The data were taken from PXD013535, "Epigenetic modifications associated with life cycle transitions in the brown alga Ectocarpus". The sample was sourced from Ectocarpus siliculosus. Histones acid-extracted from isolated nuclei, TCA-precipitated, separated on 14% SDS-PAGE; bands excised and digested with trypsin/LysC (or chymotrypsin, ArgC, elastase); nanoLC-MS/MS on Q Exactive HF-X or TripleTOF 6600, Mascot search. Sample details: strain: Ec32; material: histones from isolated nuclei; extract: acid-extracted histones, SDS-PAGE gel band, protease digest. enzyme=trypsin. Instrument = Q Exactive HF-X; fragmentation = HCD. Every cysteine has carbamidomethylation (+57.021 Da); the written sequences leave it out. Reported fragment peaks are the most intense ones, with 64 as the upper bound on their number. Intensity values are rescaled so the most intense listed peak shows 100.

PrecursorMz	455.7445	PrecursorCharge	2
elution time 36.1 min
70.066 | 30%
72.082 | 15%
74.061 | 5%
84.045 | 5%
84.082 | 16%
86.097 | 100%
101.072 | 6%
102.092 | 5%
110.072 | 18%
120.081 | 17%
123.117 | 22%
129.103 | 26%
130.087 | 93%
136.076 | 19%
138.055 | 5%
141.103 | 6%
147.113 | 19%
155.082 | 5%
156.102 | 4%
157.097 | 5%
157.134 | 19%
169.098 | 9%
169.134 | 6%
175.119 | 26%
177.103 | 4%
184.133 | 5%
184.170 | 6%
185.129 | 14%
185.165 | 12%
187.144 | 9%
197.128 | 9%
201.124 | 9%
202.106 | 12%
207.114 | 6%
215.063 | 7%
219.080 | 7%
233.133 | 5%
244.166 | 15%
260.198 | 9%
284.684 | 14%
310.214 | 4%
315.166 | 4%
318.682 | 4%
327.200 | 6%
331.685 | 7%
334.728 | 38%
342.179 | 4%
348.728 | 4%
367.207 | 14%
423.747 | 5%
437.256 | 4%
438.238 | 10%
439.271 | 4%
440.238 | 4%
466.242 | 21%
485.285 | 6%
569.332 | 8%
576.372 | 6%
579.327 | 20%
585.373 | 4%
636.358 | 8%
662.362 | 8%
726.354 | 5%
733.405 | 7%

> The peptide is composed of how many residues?
8 amino acid residues.

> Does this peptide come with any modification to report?
Yes. What should be reported: oxidation on M3.

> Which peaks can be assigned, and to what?
y1 175.119; y4 466.242; y5 579.327; y6 726.354; b2 185.129; y6-CH4SO 662.362; y7-CH4SO 733.405; a2 157.134; precursor-CH4SO²⁺ 423.747; imm(L/I) 86.097; imm(Y) 136.076

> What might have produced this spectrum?
IAM[+15.9949]LGYAR (prob. 0.99)